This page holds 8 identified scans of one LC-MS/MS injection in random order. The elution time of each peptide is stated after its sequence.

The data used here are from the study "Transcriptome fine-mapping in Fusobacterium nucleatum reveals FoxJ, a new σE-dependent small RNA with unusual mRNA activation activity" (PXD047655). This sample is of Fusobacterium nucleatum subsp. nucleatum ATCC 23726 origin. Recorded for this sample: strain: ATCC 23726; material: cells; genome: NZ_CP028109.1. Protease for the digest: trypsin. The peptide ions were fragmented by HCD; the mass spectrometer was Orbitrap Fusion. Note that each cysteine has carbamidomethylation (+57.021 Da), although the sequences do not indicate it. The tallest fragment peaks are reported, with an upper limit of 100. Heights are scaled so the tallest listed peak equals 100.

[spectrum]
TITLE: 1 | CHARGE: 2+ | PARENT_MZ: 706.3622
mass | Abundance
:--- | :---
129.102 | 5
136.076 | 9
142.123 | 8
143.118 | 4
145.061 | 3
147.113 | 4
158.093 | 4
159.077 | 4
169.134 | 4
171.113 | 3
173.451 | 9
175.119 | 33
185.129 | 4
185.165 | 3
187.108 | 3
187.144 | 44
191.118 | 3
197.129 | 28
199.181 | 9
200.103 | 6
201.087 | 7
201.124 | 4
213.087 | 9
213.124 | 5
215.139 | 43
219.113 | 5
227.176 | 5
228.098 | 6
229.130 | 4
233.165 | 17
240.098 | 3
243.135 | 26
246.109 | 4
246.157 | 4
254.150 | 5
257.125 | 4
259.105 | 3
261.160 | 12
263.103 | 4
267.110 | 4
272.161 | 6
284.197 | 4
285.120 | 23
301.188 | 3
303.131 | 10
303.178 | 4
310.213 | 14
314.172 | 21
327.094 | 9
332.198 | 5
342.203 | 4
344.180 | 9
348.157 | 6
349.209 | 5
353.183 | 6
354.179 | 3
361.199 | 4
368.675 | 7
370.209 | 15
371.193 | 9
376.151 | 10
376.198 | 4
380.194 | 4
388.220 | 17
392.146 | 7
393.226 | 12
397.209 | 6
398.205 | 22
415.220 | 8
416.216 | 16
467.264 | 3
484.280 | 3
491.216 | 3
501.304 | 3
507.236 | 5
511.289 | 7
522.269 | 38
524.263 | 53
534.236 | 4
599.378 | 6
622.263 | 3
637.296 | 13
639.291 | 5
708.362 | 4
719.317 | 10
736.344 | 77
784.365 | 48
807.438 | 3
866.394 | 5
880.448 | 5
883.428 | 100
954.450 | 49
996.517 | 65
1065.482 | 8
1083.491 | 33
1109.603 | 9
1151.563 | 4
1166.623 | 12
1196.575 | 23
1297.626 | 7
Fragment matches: 175.12 = y1 +R, 246.16 = y2 +A, 393.23 = y3 +F, 522.27 = y4 +E, 637.30 = y5 +D, 784.37 = y6 +F, 883.43 = y7 +V, 996.52 = y8 +I, 1109.60 = y9 +L, 1166.62 = y10 +G, 145.06 = b2 +SG, 246.11 = b3 +T, 303.13 = b4 +G, 416.22 = b5 +L, 158.09 = y1-NH3, 229.13 = y2-NH3, 376.20 = y3-NH3, 228.10 = b3-H2O, 285.12 = b4-H2O, 398.21 = b5-H2O, 511.29 = b6-H2O, 388.22 = a5, 254.15 = int TGL-H2O, 272.16 = int TGL, 284.20 = int GLI, 348.16 = int EFA, 392.15 = int FDE, 491.22 = int VFDE
Interpretation: SGTGLIVFDEFAR
Reliability: 0.99
Retention time: 109.2 min

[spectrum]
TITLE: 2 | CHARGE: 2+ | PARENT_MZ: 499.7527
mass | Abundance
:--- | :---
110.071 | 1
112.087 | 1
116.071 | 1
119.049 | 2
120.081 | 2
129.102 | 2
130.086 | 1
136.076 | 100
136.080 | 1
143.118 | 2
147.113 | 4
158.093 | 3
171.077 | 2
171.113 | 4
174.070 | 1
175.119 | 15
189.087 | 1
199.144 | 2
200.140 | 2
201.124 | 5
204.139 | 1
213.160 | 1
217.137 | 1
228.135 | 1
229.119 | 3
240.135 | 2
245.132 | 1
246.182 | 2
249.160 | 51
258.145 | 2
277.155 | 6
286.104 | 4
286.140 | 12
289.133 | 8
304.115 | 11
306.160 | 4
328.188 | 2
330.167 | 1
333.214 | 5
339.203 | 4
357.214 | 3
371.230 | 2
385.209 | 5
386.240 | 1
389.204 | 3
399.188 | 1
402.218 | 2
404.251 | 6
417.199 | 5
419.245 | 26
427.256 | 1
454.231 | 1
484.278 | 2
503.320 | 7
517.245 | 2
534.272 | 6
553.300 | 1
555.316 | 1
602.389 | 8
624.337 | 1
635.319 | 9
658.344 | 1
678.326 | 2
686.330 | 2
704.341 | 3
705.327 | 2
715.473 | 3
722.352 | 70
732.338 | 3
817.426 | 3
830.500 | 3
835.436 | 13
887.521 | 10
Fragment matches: 175.12 = y1 +R, 306.16 = y2 +M, 419.25 = y3 +L, 534.27 = y4 +D, 635.32 = y5 +T, 722.35 = y6 +S, 835.44 = y7 +L, 277.16 = b2 +YL, 158.09 = y1-NH3, 289.13 = y2-NH3, 402.22 = y3-NH3, 517.25 = y4-NH3, 704.34 = y6-H2O, 705.33 = y6-NH3, 817.43 = y7-H2O, 249.16 = a2, 171.08 = int ST-H2O, 189.09 = int ST, 201.12 = int LS, 217.14 = int LM-CO, 229.12 = int DL, 245.13 = int LM, 286.10 = int STD-H2O, 304.12 = int STD, 330.17 = int TDL, 417.20 = int LSTD, 112.09 = imm R-NH3, 136.08 = imm Y
Interpretation: YLSTDLMR
Reliability: 0.99
Retention time: 67.8 min

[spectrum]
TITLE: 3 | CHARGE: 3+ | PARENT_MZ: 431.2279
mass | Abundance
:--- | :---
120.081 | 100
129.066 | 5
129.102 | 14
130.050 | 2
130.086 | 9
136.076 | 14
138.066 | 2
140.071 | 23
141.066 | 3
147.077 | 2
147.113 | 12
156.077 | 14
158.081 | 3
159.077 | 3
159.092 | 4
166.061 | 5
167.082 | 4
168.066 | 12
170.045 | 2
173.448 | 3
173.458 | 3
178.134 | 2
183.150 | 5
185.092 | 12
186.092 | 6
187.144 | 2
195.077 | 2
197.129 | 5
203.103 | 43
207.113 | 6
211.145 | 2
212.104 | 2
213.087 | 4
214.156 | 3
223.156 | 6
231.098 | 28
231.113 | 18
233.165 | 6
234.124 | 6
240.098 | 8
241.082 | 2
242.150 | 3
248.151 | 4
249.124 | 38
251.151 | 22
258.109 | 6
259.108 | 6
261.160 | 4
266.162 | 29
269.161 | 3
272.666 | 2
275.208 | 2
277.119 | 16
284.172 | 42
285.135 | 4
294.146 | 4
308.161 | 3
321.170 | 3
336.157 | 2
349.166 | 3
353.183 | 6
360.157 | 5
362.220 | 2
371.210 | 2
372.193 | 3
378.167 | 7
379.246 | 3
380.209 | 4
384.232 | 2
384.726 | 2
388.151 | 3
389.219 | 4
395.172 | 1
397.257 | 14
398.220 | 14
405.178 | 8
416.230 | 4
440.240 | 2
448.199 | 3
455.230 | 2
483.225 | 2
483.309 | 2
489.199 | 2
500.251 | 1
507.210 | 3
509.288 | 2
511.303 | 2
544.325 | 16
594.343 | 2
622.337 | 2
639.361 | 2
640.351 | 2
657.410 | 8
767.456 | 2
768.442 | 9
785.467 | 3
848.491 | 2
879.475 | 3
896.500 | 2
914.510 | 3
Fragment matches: 147.11 = y1 +K, 284.17 = y2 +H, 397.26 = y3 +L, 544.33 = y4 +F, 272.67 = y4²⁺, 657.41 = y5 +L, 785.47 = y6 +Q, 914.51 = y7 +E, 231.10 = b2 +TE, 378.17 = b3 +F, 507.21 = b4 +E, 129.10 = y1-H2O, 130.09 = y1-NH3, 266.16 = y2-H2O, 379.25 = y3-H2O, 768.44 = y6-NH3, 384.73 = y6-NH3²⁺, 896.50 = y7-H2O, 213.09 = b2-H2O, 360.16 = b3-H2O, 489.20 = b4-H2O, 203.10 = a2, 214.16 = int QL-CO, 223.16 = int LH-CO, 233.17 = int LF-CO, 240.10 = int EQ-H2O, 242.15 = int QL, 249.12 = int EF-CO, 251.15 = int LH, 258.11 = int EQ, 259.11 = int EF-H2O, 261.16 = int LF, 277.12 = int EF, 389.22 = int QLF, 398.22 = int FLH, 405.18 = int FEQ, 511.30 = int LFLH, 120.08 = imm F
Interpretation: TEFEQLFLHK
Reliability: 0.99
Retention time: 91.3 min

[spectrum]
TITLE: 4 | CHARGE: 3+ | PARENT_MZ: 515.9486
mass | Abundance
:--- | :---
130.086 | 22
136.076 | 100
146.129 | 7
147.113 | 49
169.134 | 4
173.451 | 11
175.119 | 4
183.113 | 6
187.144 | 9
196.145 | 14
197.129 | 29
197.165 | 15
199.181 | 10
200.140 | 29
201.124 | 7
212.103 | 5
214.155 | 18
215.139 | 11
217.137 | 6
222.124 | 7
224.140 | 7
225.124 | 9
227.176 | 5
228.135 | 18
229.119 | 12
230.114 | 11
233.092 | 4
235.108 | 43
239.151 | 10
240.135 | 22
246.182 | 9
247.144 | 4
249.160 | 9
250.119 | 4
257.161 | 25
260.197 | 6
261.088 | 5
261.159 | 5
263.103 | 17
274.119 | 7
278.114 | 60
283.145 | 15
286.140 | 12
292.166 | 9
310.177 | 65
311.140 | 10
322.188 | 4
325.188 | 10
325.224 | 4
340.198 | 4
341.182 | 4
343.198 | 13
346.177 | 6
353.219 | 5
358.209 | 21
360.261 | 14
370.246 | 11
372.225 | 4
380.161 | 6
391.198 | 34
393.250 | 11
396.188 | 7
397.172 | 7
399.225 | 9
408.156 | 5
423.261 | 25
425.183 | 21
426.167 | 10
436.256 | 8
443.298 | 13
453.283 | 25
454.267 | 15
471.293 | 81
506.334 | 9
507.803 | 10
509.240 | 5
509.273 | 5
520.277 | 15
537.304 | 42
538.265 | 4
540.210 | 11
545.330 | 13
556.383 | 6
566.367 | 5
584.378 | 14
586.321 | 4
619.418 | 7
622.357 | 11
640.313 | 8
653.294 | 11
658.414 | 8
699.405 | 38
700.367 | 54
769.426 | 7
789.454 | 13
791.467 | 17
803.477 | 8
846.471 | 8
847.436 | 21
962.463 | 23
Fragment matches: 147.11 = y1 +K, 310.18 = y2 +Y, 423.26 = y3 +L, 537.30 = y4 +N, 700.37 = y5 +Y, 847.44 = y6 +F, 962.46 = y7 +D, 257.16 = b2 +KQ, 358.21 = b3 +T, 471.29 = b4 +L, 584.38 = b5 +I, 699.41 = b6 +D, 846.47 = b7 +F, 130.09 = y1-NH3, 292.17 = y2-H2O, 520.28 = y4-NH3, 239.15 = b2-H2O, 240.14 = b2-NH3, 340.20 = b3-H2O, 341.18 = b3-NH3, 453.28 = b4-H2O, 454.27 = b4-NH3, 566.37 = b5-H2O, 443.30 = a4, 556.38 = a5, 187.14 = int TL-CO, 197.13 = int TL-H2O, 199.18 = int LI-CO, 200.14 = int NL-CO, 201.12 = int ID-CO, 212.10 = int QT-H2O, 215.14 = int TL, 227.18 = int LI, 228.14 = int NL, 229.12 = int ID, 230.11 = int QT, 235.11 = int DF-CO, 250.12 = int YN-CO, 263.10 = int DF, 278.11 = int YN, 283.15 = int FY-CO, 311.14 = int FY, 325.19 = int QTL-H2O, 343.20 = int QTL, 391.20 = int YNL, 425.18 = int FYN, 426.17 = int DFY, 538.27 = int FYNL, 540.21 = int DFYN, 136.08 = imm Y
Interpretation: KQTLIDFYNLYK
Reliability: 0.99
Likely co-fragmented peptide: QLGDILFVK, charge 2, m/z 516.81; its peaks: 246.18 = y2, 393.25 = y3, 506.33 = y4, 619.42 = y5, 791.47 = y7
Retention time: 97.2 min

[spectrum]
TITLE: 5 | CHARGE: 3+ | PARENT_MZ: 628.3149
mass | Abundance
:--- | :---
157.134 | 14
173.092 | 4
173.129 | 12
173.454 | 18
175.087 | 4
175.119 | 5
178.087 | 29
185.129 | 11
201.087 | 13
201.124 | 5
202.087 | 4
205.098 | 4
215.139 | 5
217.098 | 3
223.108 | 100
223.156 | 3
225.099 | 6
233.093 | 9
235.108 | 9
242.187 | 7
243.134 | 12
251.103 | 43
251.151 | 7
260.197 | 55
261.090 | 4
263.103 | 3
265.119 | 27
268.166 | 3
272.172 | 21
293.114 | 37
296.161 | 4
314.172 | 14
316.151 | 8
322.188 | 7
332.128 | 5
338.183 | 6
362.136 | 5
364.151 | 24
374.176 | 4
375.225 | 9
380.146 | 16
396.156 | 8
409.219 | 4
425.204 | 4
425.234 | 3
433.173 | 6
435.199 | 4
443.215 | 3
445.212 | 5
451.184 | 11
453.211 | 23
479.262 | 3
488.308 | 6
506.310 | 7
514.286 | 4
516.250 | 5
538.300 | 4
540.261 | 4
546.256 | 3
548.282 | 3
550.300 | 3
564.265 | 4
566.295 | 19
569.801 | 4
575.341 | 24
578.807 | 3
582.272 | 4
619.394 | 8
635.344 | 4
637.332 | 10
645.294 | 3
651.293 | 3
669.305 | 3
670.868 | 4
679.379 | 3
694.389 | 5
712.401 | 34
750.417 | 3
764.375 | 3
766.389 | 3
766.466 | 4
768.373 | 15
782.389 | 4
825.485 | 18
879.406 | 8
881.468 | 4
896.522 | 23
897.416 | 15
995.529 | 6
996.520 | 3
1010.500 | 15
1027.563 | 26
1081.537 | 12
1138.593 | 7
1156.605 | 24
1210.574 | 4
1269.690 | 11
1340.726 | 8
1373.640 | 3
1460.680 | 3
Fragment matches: 260.20 = y2 +IK, 375.23 = y3 +D, 488.31 = y4 +L, 575.34 = y5 +S, 712.40 = y6 +H, 825.49 = y7 +L, 896.52 = y8 +A, 1027.56 = y9 +M, 514.29 = y9²⁺, 1156.61 = y10 +E, 578.81 = y10²⁺, 1269.69 = y11 +L, 635.34 = y11²⁺, 1340.73 = y12 +A, 670.87 = y12²⁺, 251.10 = b2 +YS, 242.19 = y2-H2O, 694.39 = y6-H2O, 1138.59 = y10-H2O, 569.80 = y10-H2O²⁺, 233.09 = b2-H2O, 396.16 = b3-H2O, 223.11 = a2, 157.13 = int AL-CO, 173.09 = int EA-CO, 173.13 = int SL-CO, 185.13 = int AL, 201.09 = int EA, 201.12 = int SL, 215.14 = int LE-CO, 223.16 = int LH-CO, 225.10 = int HS, 243.13 = int LE, 251.15 = int LH, 261.09 = int EM, 265.12 = int YE-CO, 293.11 = int YE, 296.16 = int EAL-H2O, 314.17 = int EAL, 316.15 = int SLD, 322.19 = int ALH, 332.13 = int EMA, 338.18 = int LHS, 362.14 = int SYE-H2O, 364.15 = int YEA, 374.18 = int LEM, 380.15 = int SYE, 409.22 = int ALHS, 443.22 = int EALE, 445.21 = int ALEM, 451.18 = int SYEA, 453.21 = int HSLD
Interpretation: YSYEALEMALHSLDIK
Reliability: 0.99
Retention time: 123.6 min

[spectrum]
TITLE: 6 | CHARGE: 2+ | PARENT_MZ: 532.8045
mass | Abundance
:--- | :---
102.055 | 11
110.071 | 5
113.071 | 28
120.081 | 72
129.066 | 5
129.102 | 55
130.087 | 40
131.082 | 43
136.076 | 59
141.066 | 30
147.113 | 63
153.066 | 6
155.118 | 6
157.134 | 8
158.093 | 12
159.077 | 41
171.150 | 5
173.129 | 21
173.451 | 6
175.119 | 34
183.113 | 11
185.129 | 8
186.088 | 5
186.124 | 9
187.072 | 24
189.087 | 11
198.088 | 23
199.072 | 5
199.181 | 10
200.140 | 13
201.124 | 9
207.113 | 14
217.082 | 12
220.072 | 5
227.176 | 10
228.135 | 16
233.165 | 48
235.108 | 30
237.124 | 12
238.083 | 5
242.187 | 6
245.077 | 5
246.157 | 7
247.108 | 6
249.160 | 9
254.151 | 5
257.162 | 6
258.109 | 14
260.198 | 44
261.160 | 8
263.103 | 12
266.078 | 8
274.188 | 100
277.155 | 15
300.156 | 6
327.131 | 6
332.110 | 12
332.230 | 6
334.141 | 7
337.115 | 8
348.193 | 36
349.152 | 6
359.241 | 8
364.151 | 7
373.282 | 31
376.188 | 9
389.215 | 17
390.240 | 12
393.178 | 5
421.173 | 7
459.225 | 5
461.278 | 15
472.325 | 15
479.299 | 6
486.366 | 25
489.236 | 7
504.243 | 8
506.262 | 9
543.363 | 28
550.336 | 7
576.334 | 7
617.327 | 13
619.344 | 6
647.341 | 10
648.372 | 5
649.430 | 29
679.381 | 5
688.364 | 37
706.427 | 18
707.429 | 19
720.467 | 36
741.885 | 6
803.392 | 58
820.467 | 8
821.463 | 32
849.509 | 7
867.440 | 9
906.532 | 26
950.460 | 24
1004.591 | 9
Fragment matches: 147.11 = y1 +K, 260.20 = y2 +L, 373.28 = y3 +L, 486.37 = y4 +L, 649.43 = y5 +Y, 720.47 = y6 +A, 849.51 = y7 +E, 906.53 = y8 +G, 159.08 = b2 +GT, 129.10 = y1-H2O, 130.09 = y1-NH3, 242.19 = y2-H2O, 141.07 = b2-H2O, 198.09 = b3-H2O, 327.13 = b4-H2O, 131.08 = a2, 258.11 = int GEA, 348.19 = int AYL, 364.15 = int EAY, 390.24 = int YLL, 421.17 = int GEAY, 461.28 = int AYLL, 102.06 = imm E, 136.08 = imm Y
Interpretation: GTGEAYLLLK
Reliability: 0.99
Retention time: 81.2 min

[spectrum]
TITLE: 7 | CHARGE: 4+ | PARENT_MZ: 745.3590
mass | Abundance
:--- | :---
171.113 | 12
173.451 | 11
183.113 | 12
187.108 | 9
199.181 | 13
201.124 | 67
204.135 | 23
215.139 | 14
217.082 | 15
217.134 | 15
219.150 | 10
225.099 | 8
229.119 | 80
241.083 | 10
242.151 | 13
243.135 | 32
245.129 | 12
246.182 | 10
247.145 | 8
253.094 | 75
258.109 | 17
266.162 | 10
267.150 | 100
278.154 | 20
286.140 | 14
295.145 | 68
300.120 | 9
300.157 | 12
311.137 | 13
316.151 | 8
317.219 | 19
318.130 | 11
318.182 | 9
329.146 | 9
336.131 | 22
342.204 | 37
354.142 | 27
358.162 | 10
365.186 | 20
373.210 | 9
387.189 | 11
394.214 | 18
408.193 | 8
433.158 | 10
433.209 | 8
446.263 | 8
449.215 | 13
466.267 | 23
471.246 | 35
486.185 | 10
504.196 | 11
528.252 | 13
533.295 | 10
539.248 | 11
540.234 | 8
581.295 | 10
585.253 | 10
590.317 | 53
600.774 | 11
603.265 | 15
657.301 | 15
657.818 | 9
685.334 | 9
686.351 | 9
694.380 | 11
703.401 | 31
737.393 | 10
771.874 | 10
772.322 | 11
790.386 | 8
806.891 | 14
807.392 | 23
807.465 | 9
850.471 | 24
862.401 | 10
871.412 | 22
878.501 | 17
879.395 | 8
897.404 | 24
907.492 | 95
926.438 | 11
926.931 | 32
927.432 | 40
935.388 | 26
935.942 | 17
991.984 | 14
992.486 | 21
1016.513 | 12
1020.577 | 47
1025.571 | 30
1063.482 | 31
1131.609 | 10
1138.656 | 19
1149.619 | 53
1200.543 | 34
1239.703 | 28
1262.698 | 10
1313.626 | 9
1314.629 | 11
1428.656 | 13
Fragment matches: 278.15 = y2 +MK, 365.19 = y3 +S, 528.25 = y4 +Y, 657.30 = y5 +E, 329.15 = y5²⁺, 772.32 = y6 +D, 935.39 = y7 +Y, 1063.48 = y8 +K, 1200.54 = y9 +H, 600.77 = y9²⁺, 1313.63 = y10 +I, 1428.66 = y11 +D, 806.89 = y13²⁺ +AL, 871.41 = y14²⁺ +E, 991.98 = y16²⁺ +IQ, 295.15 = b2 +FF, 394.21 = b3 +V, 897.40 = b8, 926.44 = y15-H2O²⁺, 926.93 = y15-NH3²⁺, 879.40 = b8-H2O, 267.15 = a2, 286.14 = int VAD, 300.12 = int DTT-H2O, 300.16 = int ALD, 316.15 = int TDV, 318.13 = int DTT, 318.18 = int FVA, 342.20 = int LDI, 387.19 = int VADT, 433.16 = int DTTD, 433.21 = int FVAD, 807.39 = y13²⁺+i, 927.43 = y15-NH3²⁺+i, 992.49 = y16²⁺+i, 1314.63 = y10+i
Interpretation: FFVADTTDVIQEALDIHKYDEYSMK
Reliability: 0.99
Retention time: 120.4 min

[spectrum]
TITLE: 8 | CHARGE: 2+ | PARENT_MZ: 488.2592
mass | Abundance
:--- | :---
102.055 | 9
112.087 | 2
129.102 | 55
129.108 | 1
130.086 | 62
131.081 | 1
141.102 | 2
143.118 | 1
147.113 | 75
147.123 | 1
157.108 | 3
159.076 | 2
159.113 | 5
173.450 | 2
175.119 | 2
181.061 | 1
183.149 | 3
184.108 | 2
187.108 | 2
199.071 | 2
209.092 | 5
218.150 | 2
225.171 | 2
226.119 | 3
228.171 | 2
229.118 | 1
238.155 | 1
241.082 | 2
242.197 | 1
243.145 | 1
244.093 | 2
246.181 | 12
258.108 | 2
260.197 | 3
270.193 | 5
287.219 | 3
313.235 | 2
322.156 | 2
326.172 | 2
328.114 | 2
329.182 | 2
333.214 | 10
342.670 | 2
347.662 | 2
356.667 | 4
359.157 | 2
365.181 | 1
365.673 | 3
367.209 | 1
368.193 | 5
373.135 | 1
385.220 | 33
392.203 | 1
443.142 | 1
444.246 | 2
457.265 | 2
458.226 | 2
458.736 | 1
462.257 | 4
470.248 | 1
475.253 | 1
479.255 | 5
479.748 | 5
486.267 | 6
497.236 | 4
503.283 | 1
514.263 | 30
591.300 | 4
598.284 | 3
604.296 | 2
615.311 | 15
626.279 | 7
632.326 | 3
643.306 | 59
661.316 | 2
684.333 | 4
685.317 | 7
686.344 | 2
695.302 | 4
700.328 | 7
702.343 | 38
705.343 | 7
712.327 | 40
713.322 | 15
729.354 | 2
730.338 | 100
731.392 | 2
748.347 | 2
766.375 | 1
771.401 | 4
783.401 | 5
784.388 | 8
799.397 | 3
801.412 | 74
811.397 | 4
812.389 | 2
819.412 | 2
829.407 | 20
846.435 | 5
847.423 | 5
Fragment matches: 147.11 = y1 +K, 246.18 = y2 +V, 333.21 = y3 +S, 462.26 = y4 +E, 591.30 = y5 +E, 819.41 = y7 +LD, 270.19 = b2 +RL, 385.22 = b3 +D, 514.26 = b4 +E, 643.31 = b5 +E, 322.16 = b5²⁺, 730.34 = b6 +S, 365.67 = b6²⁺, 829.41 = b7 +V, 129.10 = y1-H2O, 130.09 = y1-NH3, 228.17 = y2-H2O, 444.25 = y4-H2O, 367.21 = b3-H2O, 368.19 = b3-NH3, 497.24 = b4-NH3, 626.28 = b5-NH3, 712.33 = b6-H2O, 356.67 = b6-H2O²⁺, 811.40 = b7-H2O, 242.20 = a2, 486.27 = a4, 615.31 = a5, 702.34 = a6, 801.41 = a7, 479.26 = precursor-H2O²⁺, 479.75 = precursor-NH3²⁺, 159.11 = int SV-CO, 187.11 = int SV, 229.12 = int LD, 102.06 = imm E, 112.09 = imm R-NH3
Interpretation: RLDEESVK
Reliability: 0.99
Retention time: 29.3 min